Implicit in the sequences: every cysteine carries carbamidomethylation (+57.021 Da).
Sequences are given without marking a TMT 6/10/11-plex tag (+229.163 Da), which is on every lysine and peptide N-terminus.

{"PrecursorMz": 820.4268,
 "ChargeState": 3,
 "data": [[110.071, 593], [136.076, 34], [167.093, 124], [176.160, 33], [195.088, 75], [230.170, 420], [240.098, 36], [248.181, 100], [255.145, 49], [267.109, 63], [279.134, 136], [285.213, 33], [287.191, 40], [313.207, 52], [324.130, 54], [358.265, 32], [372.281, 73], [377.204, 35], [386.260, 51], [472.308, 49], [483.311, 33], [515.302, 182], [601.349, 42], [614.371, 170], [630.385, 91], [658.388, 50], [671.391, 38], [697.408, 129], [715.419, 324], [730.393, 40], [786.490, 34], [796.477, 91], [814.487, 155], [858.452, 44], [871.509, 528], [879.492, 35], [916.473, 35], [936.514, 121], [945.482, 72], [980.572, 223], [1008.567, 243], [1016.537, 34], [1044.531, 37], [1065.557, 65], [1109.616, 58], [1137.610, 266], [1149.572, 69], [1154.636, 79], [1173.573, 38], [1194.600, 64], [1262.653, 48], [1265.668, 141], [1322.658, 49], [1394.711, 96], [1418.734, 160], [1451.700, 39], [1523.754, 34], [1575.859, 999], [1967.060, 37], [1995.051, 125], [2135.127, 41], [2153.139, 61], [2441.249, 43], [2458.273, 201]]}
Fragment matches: 279.134 -> y2, 879.492 -> y5, 936.514 -> y6, 1065.557 -> y7, 1194.600 -> y8, 1322.658 -> y9, 1451.700 -> y10, 287.191 -> b1, 386.260 -> b2, 515.302 -> b3, 614.371 -> b4, 715.419 -> b5, 814.487 -> b6, 871.509 -> b7, 1008.567 -> b8, 1137.610 -> b9, 1265.668 -> b10, 1394.711 -> b11, 1523.754 -> b12, 1995.051 -> b15, 697.408 -> b5-H2O, 796.477 -> b6-H2O, 358.265 -> a2, 786.490 -> a6, 980.572 -> a8, 1109.616 -> a9, 1967.060 -> a15, 167.093 -> internal-GH-CO, 195.088 -> internal-GH, 267.109 -> internal-HE, 324.130 -> internal-GHE, 472.308 -> internal-GGK, 601.349 -> internal-EGGK, 658.388 -> internal-GGKW, 110.071 -> immonium H, 136.076 -> immonium Y, 230.170 -> whole tag
Matches:
#1 GVEVTVGHEQEEGGKWPY, 99%
Mods: only the fixed ones
Elemental formula: C105[13C]8H169N25[15N]2O34
Calculated monoisotopic mass: 2458.2534 Da
Share of listed intensity explained: 66%
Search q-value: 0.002
Protein's organism: Homo sapiens
Measured neutral mass: 2458.259 Da
Peptide ends: one end was not made by the enzyme
Residues whose order the peaks leave open: G14-K15, P17-Y18

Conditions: organism=Homo sapiens. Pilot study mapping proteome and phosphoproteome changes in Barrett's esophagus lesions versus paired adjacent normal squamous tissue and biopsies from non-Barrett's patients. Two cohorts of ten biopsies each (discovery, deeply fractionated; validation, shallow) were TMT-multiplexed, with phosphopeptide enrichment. Sample details: material: esophageal biopsy; multiplexed: Barrett's esophagus, paired adjacent normal and non-Barrett's control biopsies. The protease here was trypsin. MS instrument: Q Exactive HF-X. Where isotope peaks gave a fragment's charge, it was converted to its singly charged m/z.